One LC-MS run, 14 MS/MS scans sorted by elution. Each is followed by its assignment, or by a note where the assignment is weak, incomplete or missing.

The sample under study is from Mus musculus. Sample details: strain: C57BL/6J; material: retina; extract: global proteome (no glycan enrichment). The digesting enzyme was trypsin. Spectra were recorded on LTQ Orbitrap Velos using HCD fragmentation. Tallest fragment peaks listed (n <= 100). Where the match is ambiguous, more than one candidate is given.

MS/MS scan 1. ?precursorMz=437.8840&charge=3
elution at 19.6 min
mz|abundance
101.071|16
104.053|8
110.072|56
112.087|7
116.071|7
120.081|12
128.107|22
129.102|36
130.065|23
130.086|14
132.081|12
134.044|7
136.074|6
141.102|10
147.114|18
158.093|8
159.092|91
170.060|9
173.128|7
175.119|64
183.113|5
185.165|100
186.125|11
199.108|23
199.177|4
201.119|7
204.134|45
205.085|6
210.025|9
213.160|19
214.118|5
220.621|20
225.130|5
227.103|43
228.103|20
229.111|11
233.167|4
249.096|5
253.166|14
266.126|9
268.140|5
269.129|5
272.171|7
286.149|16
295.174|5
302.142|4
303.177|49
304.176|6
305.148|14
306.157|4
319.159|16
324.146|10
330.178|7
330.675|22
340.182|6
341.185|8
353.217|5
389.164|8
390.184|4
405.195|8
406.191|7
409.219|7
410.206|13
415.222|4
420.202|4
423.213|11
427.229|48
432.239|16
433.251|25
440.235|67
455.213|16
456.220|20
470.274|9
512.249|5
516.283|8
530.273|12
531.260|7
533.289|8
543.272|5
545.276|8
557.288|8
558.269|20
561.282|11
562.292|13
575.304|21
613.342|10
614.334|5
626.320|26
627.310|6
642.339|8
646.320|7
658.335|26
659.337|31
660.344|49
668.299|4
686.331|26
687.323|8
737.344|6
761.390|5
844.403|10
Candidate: (+42.01)-IRDMQWHQR
Match confidence: 85%
Calculated mass: 1310.6302 Da
Cleavages seen: 6 of 8
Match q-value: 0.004
Organism: Mus musculus
Peak annotations:
imm. Q: 101.07
imm. M: 104.05
imm. H: 110.07
imm. R-NH3: 112.09
a1: 128.11
y1-NH3: 158.09
imm. W: 159.09
y1: 175.12
b3++: 214.12
y3++: 220.62
y2-NH3: 286.15
b2-NH3: 295.17
y2: 303.18
y4-NH3++: 305.15
b3-H2O: 409.22
b3-NH3: 410.21
y3-NH3: 423.21
b3: 427.23
y3: 440.24
a4: 530.27
b4: 558.27
y4: 626.32
a5: 658.34
b5: 686.33
y5-NH3: 737.34

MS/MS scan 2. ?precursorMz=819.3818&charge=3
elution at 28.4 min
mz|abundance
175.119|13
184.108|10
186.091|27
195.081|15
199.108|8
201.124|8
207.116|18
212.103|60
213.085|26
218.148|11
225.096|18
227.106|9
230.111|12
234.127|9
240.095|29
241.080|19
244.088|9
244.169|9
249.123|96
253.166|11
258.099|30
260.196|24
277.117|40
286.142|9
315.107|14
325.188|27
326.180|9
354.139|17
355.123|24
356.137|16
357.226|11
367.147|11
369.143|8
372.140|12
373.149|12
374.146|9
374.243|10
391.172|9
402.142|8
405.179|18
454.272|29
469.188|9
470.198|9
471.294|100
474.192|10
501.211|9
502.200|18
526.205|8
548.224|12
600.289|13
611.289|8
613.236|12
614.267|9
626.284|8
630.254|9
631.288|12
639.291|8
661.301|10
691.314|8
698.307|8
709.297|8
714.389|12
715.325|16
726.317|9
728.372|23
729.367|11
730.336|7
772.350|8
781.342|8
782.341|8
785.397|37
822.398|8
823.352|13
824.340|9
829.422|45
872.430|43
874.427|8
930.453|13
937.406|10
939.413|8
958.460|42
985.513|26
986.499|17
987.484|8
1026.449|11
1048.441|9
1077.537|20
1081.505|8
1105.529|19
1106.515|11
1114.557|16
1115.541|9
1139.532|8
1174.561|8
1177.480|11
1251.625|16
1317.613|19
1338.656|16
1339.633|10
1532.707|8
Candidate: LRFPAEDEFPDLSSHN(+0.98)NHMAK
Match confidence: 85%
Runners-up: LRFPAEDEFPDLSSHNN(+0.98)HMAK 5%
Too few site-determining ions to place the modification firmly.
Calculated mass: 2455.1227 Da
Cleavages seen: 10 of 20
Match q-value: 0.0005
Organism: Mus musculus
Peak annotations (best match):
y2-NH3: 201.12
y2: 218.15
b2-NH3: 253.17
y5: 600.29
b6: 714.39
y6: 715.33
b7: 829.42
y8: 939.41
b8: 958.46
y9: 1026.45
a9: 1077.54
b9: 1105.53
y10: 1139.53
b11: 1317.61

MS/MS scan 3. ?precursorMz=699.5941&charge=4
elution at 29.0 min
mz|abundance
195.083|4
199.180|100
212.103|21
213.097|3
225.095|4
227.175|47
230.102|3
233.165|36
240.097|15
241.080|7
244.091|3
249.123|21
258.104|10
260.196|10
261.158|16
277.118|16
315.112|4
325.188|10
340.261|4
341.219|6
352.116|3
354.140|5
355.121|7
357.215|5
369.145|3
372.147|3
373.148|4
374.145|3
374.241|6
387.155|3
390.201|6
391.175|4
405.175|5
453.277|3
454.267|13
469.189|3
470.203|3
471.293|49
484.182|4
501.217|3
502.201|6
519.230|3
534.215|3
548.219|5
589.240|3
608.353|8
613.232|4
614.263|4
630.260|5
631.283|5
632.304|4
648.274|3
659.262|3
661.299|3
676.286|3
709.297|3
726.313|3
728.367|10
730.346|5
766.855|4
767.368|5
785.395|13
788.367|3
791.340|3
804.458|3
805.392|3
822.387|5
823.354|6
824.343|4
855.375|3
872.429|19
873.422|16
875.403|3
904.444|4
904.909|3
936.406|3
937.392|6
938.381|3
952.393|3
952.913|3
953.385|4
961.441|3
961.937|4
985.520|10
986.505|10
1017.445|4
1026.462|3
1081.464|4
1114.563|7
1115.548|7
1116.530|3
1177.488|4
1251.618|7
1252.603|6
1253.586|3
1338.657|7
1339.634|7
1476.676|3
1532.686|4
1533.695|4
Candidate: IIIFEQEN(+0.98)FQGHSHELSGPC(+57.02)PNLK
Match confidence: 40%
Runners-up: IIIFEQENFQ(+0.98)GHSHELSGPC(+57.02)PNLK 20%
Too few site-determining ions to place the modification firmly.
Peak annotations (best match):
a2: 199.18
internal PN: 212.10
b2: 227.18
internal IF-CO: 233.17
internal FE-CO: 249.12
y2: 260.20
internal IF: 261.16
internal FE: 277.12
internal GPC(+57.02): 315.11
internal PNL: 325.19
b3: 340.26
internal SHE: 354.14
y3-NH3: 357.22
y3: 374.24
internal IFE: 390.20
internal FEQ: 405.18
y4-NH3: 454.27
internal PC(+57.02)PN: 469.19
y4: 471.29
y6: 728.37
y14++: 766.86
y7: 785.40
y15-NH3++: 822.39
y8: 872.43
y16++: 904.44
y17++: 961.94
y9: 985.52
y18-H2O++: 1017.45
y18++: 1026.46
y10: 1114.56
y11: 1251.62
y12: 1338.66

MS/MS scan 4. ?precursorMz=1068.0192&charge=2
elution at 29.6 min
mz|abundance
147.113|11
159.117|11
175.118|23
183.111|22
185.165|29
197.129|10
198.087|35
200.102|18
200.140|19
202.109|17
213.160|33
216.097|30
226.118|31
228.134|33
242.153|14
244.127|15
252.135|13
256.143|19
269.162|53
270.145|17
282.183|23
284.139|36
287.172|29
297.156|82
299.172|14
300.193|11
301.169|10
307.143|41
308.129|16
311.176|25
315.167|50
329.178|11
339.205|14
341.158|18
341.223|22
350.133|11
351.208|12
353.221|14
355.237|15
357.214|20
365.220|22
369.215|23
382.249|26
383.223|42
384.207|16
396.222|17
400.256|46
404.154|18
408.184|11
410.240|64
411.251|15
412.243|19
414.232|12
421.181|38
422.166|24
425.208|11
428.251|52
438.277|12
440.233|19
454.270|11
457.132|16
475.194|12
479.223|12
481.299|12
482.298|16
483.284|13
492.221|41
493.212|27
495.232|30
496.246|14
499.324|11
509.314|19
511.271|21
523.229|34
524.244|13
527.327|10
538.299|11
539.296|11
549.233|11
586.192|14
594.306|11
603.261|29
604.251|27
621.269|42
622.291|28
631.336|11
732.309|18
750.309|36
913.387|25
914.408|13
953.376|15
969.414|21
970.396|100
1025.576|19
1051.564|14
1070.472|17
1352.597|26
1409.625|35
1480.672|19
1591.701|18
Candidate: AGSVLVQAGPWVGYEQ(+0.98)ANC(+57.02)K
Match confidence: 50%
Runners-up: AGSVLVQAGPWVGYEQAN(+0.98)C(+57.02)K 50%
Too few site-determining ions to place the modification firmly.
Organism: Mus musculus
Peak annotations (best match):
y1: 147.11
b3-H2O: 198.09
b3: 216.10
internal AGP: 226.12
internal SVL-H2O: 282.18
a4: 287.17
b4-H2O: 297.16
internal VQA: 299.17
internal SVL: 300.19
y2: 307.14
b4: 315.17
internal GYE: 350.13
internal GSVL: 357.21
a5: 400.26
y3-NH3: 404.15
b5-H2O: 410.24
y3: 421.18
b5: 428.25
internal GPWV: 440.23
y4-NH3: 475.19
y4: 492.22
a6: 499.32
b6-H2O: 509.31
b6: 527.33
y5-NH3: 604.25
y5: 621.27
y6-H2O: 732.31
y6: 750.31
y7: 913.39
y8-NH3: 953.38
y8: 970.40
y11: 1352.60
y12: 1409.63
y13: 1480.67
y14-NH3: 1591.70

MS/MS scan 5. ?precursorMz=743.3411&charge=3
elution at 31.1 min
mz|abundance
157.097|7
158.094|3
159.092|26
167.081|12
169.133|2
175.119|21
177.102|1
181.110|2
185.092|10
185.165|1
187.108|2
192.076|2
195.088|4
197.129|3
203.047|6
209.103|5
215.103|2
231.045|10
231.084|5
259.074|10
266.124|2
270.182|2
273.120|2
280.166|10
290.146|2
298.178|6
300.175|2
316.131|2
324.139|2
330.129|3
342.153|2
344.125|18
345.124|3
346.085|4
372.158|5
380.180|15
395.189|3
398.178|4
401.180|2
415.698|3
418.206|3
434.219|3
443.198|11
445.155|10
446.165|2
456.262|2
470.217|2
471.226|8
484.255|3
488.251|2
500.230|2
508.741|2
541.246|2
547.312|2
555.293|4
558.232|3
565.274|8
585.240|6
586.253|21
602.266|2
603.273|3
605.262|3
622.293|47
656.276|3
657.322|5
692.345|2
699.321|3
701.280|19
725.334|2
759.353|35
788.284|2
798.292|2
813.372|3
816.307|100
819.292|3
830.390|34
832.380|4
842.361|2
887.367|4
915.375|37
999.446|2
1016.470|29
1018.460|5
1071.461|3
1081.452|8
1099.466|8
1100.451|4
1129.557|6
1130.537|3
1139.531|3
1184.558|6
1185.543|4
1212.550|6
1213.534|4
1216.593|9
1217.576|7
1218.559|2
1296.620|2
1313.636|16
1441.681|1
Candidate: M(+15.99)E(-18.01)IVDDDVPSLWAHGFQDR
Match confidence: 90%
Calculated mass: 2227.0004 Da
Cleavages seen: 17 of 18
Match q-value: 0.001
Organism: Mus musculus
Peak annotations:
internal PS-CO: 157.10
y1-NH3: 158.09
imm. W: 159.09
internal PS-H2O: 167.08
internal VP-CO: 169.13
y1: 175.12
internal AH-CO: 181.11
internal PS: 185.09
internal VD-CO: 187.11
internal HG: 195.09
internal VP: 197.13
internal AH: 209.10
internal VD: 215.10
b2: 259.07
internal AHG: 266.12
y2-NH3: 273.12
internal PSL-H2O: 280.17
y2: 290.15
internal PSL: 298.18
internal VDD: 330.13
b3: 372.16
y6++: 380.18
y3-NH3: 401.18
y7++: 415.70
y3: 418.21
internal VDDD: 445.16
internal HGFQ: 470.22
b4: 471.23
internal PSLW: 484.26
y8-NH3++: 500.23
y8++: 508.74
internal PSLWA: 555.29
y4: 565.27
b5: 586.25
y5-NH3: 605.26
y5: 622.29
y11++: 657.32
b6: 701.28
y6: 759.35
b7-H2O: 798.29
b7: 816.31
y7: 830.39
b15++: 832.38
b8: 915.38
y8-NH3: 999.45
y8: 1016.47
a10: 1071.46
b10-H2O: 1081.45
b10: 1099.47
y9: 1129.56
a11: 1184.56
b11: 1212.55
y10: 1216.59
y11-NH3: 1296.62
y11: 1313.64

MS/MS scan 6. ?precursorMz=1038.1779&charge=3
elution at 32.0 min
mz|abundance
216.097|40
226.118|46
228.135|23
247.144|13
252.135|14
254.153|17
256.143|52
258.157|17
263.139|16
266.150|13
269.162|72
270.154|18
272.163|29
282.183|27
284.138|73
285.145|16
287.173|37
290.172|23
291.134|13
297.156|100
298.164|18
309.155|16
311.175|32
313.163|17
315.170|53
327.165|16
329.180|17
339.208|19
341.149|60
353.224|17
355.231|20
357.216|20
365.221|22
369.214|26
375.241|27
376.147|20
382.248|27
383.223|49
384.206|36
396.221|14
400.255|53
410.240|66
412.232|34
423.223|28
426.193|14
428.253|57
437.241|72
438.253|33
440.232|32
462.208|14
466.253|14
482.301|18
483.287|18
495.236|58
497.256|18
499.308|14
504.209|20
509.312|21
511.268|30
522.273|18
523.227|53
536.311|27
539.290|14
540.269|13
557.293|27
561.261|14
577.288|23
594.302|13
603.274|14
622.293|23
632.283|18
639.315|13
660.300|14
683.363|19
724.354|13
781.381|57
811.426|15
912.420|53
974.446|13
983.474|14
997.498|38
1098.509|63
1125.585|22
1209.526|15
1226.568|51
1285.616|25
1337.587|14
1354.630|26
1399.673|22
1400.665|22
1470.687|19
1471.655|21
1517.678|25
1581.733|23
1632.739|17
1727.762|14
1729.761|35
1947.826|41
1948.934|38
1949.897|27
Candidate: AGSVLVQAGPWVGYEQANC(+57.02)KGEQFVFE(+14.02)K
Match confidence: 90%
Calculated mass: 3111.5124 Da
Cleavages seen: 14 of 27
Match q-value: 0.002
Organism: Mus musculus
Peak annotations:
b3: 216.10
internal AGP: 226.12
y2-H2O: 272.16
a4: 287.17
y2: 290.17
b4-H2O: 297.16
b4: 315.17
a5: 400.26
b5-H2O: 410.24
b5: 428.25
y3: 437.24
internal GPWV: 440.23
b6-H2O: 509.31
internal QFVF: 522.27
y4: 536.31
y5: 683.36
y6: 811.43
y16++: 974.45
y8: 997.50
y9: 1125.59
y10: 1285.62
y11: 1399.67
y11 M+1: 1400.67
y12: 1470.69
y13-NH3: 1581.73

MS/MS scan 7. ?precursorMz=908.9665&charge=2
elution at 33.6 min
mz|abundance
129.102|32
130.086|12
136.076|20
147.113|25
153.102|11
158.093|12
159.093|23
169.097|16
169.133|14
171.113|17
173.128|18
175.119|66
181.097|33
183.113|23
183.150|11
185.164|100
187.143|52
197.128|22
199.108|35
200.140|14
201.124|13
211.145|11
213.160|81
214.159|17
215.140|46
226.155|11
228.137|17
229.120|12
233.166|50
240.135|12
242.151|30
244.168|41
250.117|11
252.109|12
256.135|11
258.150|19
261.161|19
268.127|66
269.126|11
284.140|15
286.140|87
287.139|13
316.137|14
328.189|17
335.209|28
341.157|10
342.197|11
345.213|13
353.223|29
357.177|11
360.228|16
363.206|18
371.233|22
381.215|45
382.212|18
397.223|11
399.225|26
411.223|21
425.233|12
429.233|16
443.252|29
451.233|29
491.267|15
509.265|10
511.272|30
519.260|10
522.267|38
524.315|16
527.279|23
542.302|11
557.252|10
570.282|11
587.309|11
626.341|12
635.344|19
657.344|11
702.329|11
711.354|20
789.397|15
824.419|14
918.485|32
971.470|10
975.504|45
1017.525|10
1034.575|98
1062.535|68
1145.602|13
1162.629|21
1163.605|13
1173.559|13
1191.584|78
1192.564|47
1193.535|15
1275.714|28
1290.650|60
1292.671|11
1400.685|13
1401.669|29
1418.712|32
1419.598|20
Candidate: (+42.01)-VGSIQVESGPWLAFER
Match confidence: 85%
Calculated mass: 1815.9155 Da
Cleavages seen: 12 of 15
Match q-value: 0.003
Organism: Mus musculus
Peak annotations:
y1-NH3: 158.09
imm. W: 159.09
a2: 171.11
y1: 175.12
b2-H2O: 181.10
b2: 199.11
b3-H2O: 268.13
b3: 286.14
y2-NH3: 287.14
internal QVE: 357.18
b4-H2O: 381.22
internal PWL: 397.22
b4: 399.23
y3: 451.23
b5-H2O: 509.27
y4: 522.27
b5: 527.28
y5: 635.34
b8-H2O: 824.42
y7: 918.49
y8: 975.50
y9: 1062.54
y10-H2O: 1173.56
y10: 1191.58
y11: 1290.65
y12-H2O: 1400.69
y12-NH3: 1401.67
y12: 1418.71

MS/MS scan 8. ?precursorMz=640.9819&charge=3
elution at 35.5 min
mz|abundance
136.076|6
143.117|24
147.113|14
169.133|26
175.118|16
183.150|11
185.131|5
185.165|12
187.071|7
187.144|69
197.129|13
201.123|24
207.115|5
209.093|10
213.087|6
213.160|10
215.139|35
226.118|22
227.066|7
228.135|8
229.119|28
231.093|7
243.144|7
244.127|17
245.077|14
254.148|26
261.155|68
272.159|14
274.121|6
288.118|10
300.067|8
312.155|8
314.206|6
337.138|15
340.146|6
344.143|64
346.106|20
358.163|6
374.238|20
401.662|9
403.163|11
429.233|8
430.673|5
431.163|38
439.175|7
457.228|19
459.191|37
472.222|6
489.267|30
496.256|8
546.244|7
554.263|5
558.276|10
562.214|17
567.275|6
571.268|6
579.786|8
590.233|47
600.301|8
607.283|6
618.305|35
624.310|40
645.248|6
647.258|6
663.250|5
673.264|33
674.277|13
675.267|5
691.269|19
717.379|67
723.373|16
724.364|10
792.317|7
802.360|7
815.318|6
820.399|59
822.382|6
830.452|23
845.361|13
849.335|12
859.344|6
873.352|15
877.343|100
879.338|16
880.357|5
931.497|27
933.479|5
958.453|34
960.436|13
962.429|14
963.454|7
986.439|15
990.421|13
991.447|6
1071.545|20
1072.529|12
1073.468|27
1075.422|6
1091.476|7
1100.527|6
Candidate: M(+15.99)TD(-18.01)IMTEGITIVEDINK
Match confidence: 55%
Runners-up: M(+15.99)T(-18.01)DIMTEGITIVEDINK 30%
Too few site-determining ions to place the modification firmly.
Organism: Mus musculus
Peak annotations (best match):
y1: 147.11
y2-H2O: 243.14
y2-NH3: 244.13
internal GIT-H2O: 254.15
y2: 261.16
internal GIT: 272.16
internal TEG: 288.12
internal TD(-18.01)I: 312.16
internal TIV: 314.21
internal VED: 344.14
b3: 346.11
internal EDI: 358.16
y3: 374.24
internal IVED: 457.23
b4: 459.19
y4: 489.27
b5: 590.23
y5-H2O: 600.30
y5: 618.31
b6-H2O: 673.26
b6: 691.27
y6: 717.38
y13-NH3++: 723.37
y7: 830.45
b8-H2O: 859.34
b8: 877.34
y8: 931.50
a9: 962.43
b9: 990.42
b10-H2O: 1073.47
b10: 1091.48

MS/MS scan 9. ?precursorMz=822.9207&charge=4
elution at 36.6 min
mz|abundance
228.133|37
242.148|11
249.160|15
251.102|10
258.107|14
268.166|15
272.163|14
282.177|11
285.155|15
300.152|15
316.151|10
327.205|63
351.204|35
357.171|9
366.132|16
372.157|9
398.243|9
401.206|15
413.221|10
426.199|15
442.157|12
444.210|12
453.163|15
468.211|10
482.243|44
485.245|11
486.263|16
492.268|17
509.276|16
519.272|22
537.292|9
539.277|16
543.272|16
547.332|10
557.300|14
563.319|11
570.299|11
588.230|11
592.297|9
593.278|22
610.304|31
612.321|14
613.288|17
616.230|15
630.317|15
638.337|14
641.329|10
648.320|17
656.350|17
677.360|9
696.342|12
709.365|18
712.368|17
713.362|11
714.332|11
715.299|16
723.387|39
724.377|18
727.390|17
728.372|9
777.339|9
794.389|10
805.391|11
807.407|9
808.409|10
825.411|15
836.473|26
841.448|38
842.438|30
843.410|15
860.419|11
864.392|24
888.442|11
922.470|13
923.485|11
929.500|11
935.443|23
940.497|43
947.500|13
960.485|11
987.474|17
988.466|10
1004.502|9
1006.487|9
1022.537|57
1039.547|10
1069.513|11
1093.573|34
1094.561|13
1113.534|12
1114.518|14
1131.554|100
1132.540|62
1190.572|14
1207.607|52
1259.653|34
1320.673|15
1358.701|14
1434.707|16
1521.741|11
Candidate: VSVEQIANVVLYSSDYYVKPVASEETQE(+14.02)K
Match confidence: 40%
Peak annotations:
b3-H2O: 268.17
y2-H2O: 272.16
internal ANV: 285.16
y5-NH3++: 316.15
internal VEQ: 357.17
y3-NH3: 401.21
internal YYV: 426.20
internal DYY: 442.16
y8++: 468.21
y4: 519.27
b5: 543.27
y11++: 630.32
b6-H2O: 638.34
y5: 648.32
b6: 656.35
b7: 727.39
b8: 841.45
y7: 864.39
b9-NH3: 923.49
y8: 935.44
b9: 940.50
y17++: 987.47
b10-NH3: 1022.54
y10-H2O: 1113.53
y10-NH3: 1114.52
y10: 1131.55
y11: 1259.65
y12: 1358.70
y13: 1521.74

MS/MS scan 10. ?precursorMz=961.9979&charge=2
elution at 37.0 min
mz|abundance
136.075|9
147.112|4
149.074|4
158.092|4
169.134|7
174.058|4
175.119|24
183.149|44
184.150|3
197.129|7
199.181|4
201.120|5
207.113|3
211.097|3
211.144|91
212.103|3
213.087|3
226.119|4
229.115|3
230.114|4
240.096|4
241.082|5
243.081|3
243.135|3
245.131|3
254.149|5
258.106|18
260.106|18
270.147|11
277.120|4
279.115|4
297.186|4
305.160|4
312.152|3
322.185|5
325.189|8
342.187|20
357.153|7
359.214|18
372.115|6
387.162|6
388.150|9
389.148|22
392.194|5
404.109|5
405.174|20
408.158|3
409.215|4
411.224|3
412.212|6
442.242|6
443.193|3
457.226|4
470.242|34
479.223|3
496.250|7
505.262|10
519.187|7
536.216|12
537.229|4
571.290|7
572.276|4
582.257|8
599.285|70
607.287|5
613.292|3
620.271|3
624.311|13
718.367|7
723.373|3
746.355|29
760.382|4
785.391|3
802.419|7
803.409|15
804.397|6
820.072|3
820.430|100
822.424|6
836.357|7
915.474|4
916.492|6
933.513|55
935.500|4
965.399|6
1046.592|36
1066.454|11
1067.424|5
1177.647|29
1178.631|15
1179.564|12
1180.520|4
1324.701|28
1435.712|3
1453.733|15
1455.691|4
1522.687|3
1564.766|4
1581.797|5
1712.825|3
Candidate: (+26.02)-LAMQEFMILPVGASSFR
Match confidence: 90%
Calculated mass: 1921.9794 Da
Cleavages seen: 14 of 16
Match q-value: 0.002
Peak annotations:
y1-NH3: 158.09
internal PV-CO: 169.13
y1: 175.12
a2: 183.15
a2 M+1: 184.15
internal PV: 197.13
b2: 211.14
internal QE-CO: 230.11
internal QE-H2O: 240.10
internal MI: 245.13
internal PVG: 254.15
internal QE: 258.11
internal MQ: 260.11
internal EF: 277.12
internal FM: 279.12
y2-NH3: 305.16
y2: 322.19
internal PVGA: 325.19
b3: 342.19
internal MQE: 389.15
y3-NH3: 392.19
internal QEF: 405.17
internal EFM: 408.16
y3: 409.22
b4: 470.24
y4-NH3: 479.22
y4: 496.25
internal MQEF: 536.22
a5: 571.29
b5-NH3: 582.26
b5: 599.29
y6-NH3: 607.29
y6: 624.31
y13-H2O++: 718.37
y7: 723.37
b6: 746.36
y8-H2O: 802.42
y8-NH3: 803.41
y8: 820.43
y9-NH3: 916.49
y9: 933.51
y10: 1046.59
y11: 1177.65
y12: 1324.70
y13-H2O: 1435.71
y13: 1453.73
y14-NH3: 1564.77
y14: 1581.80
y15: 1712.83

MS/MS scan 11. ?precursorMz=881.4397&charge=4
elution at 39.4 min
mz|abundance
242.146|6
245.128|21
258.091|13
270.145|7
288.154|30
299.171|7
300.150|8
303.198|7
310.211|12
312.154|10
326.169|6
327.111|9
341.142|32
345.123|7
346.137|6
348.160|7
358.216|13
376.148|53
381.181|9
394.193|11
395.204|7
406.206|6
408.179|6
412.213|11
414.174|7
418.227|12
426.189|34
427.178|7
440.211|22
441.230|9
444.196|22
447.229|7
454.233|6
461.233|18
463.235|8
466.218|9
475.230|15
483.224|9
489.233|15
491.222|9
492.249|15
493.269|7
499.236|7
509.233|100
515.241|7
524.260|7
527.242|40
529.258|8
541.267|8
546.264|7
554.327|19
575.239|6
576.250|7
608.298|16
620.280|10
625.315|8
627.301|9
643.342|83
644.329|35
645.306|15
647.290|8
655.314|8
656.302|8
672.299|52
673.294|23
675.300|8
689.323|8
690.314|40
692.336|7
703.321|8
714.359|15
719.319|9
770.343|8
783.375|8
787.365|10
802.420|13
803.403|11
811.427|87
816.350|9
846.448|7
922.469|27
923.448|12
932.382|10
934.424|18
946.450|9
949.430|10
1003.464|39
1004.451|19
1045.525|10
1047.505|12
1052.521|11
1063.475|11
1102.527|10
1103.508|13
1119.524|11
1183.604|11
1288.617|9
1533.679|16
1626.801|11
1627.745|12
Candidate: (+26.02)-LGDNTYPFLLTFPDYLPC(+57.02)SVMLQPAPQDVGK
Match confidence: 40%
Peak annotations:
y3: 303.20
b3: 312.15
internal PC(+57.02)S-H2O: 327.11
internal PQD: 341.14
internal PC(+57.02)S: 345.12
internal PDY: 376.15
b4-H2O: 408.18
y4: 418.23
b4: 426.19
internal PQDV: 440.21
y9-H2O++: 461.23
internal PDYL: 489.23
b5-H2O: 509.23
b5: 527.24
y5-NH3: 529.26
internal PAPQDV: 608.30
y6-H2O: 625.32
y6: 643.34
b6-H2O: 672.30
b6-NH3: 673.29
b6: 690.31
b7-NH3: 770.34
b7: 787.37
y8: 811.43
y9-NH3: 922.47
b8: 934.42
b9: 1047.51
y11: 1183.60
y15: 1626.80

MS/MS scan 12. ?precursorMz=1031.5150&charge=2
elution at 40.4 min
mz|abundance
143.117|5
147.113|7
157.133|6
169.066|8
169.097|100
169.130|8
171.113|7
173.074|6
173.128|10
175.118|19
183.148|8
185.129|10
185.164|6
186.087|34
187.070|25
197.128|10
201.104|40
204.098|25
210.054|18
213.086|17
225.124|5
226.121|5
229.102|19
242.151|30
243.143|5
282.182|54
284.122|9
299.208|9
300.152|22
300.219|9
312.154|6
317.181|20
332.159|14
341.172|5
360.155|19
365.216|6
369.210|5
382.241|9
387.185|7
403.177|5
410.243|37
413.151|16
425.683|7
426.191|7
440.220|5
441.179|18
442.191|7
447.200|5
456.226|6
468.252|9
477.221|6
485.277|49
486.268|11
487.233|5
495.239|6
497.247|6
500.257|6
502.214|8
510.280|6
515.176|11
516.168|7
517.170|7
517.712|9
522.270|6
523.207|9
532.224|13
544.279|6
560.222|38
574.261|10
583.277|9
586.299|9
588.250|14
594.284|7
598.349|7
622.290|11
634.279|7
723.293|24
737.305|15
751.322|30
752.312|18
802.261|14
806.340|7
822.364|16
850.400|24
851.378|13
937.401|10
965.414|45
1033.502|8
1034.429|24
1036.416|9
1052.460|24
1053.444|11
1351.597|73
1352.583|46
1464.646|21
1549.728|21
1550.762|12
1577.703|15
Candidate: M(+15.99)VPD(-18.01)FYVDSIADLLPALQG
Match confidence: 70%
Peak annotations:
y2-H2O: 186.09
y2-NH3: 187.07
y2: 204.10
b2-H2O: 229.10
internal LPA: 282.18
y3-NH3: 300.15
y3: 317.18
internal PALQ: 410.24
b4: 441.18
y5-NH3: 468.25
y5: 485.28
b5: 588.25
y6: 598.35
b6: 751.32
b8: 965.41
b9-H2O: 1034.43
b9: 1052.46
b12: 1351.60
b13: 1464.65

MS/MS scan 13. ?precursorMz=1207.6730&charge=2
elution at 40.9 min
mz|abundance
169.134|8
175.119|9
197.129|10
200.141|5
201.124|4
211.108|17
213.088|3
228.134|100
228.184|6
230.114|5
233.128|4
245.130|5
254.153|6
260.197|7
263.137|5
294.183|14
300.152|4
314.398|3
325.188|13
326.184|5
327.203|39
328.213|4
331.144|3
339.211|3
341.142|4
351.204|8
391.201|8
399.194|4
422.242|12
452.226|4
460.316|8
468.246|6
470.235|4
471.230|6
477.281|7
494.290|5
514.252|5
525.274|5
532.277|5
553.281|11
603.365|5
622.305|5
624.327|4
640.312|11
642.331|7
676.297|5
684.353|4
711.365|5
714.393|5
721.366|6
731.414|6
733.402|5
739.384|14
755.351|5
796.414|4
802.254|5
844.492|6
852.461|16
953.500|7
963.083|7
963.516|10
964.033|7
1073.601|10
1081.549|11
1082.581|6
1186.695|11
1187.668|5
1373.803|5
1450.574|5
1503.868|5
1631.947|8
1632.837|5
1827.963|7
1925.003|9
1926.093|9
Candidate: VQVYPPVGAMSVLTQLQE(+14.02)SLLK
Match confidence: 40%
Peak annotations:
a2: 200.14
b2-NH3: 211.11
b2: 228.13
y2: 260.20
internal PPV: 294.18
internal PVGA: 325.19
b3: 327.20
internal PPVG: 351.20
internal PPVGA: 422.24
y4: 460.32
internal PPVGAM: 553.28
y5: 603.37
y6-NH3: 714.39
y9: 1073.60
y10: 1186.70
y13: 1503.87

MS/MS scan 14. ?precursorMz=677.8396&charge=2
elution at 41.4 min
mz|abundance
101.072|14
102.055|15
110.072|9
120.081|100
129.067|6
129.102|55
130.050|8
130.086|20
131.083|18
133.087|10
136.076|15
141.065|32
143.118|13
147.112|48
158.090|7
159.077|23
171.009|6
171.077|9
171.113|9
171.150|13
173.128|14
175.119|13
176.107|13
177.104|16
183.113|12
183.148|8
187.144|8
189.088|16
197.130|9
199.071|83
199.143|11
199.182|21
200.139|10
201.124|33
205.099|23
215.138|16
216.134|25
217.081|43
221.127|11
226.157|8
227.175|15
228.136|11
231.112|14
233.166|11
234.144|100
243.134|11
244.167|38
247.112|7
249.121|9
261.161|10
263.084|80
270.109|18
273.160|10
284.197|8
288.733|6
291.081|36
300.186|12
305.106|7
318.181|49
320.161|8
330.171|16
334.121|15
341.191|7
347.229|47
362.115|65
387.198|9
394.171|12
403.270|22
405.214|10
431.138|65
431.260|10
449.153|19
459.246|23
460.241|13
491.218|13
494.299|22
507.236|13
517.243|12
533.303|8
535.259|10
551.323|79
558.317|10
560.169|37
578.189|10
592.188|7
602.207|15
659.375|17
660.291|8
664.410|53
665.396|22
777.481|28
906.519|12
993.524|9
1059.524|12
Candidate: C(+39.99)FASEIIGFLSK
Match confidence: 75%
Peak annotations:
imm. E: 102.06
imm. F: 120.08
y1-H2O: 129.10
y1-NH3: 130.09
internal AS-CO: 131.08
internal AS-H2O: 141.07
internal IG-CO: 143.12
y1: 147.11
internal AS: 159.08
internal IG: 171.11
internal LS-CO: 173.13
internal GF-CO: 177.10
internal LS-H2O: 183.11
internal SE-CO: 189.09
internal SE-H2O: 199.07
internal II-CO: 199.18
internal LS: 201.12
internal GF: 205.10
internal EI-CO: 215.14
y2-H2O: 216.13
internal SE: 217.08
internal II: 227.18
internal FL-CO: 233.17
y2: 234.14
internal EI: 243.13
internal FL: 261.16
a2: 263.08
internal IIG: 284.20
b2: 291.08
internal IGF: 318.18
a3: 334.12
y3: 347.23
b3: 362.12
internal GFLS: 405.21
b4-H2O: 431.14
b4: 449.15
y4: 494.30
y5-H2O: 533.30
y5: 551.32
b5: 578.19
y6: 664.41
y7: 777.48
y8: 906.52